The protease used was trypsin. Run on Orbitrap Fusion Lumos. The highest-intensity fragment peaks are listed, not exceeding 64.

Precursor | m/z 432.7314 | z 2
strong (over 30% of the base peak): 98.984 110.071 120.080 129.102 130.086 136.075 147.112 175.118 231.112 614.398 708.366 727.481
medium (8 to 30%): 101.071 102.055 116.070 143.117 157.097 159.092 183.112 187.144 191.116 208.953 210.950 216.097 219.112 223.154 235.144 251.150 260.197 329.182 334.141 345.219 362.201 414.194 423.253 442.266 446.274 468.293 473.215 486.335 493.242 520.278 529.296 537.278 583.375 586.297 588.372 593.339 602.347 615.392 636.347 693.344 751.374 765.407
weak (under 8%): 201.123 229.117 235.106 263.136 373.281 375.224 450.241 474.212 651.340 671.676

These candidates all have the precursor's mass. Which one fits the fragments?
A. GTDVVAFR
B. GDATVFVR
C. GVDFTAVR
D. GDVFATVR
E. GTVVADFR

Best fit: C
Matched ions (b and y): 1 for A, 1 for B, 5 for C, 3 for D and 1 for E.

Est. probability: 0.90
Matched peaks: a2 129.102, y6 708.366, immonium F 120.080, y1 175.118, y5 593.339, y4 446.274, b2 157.097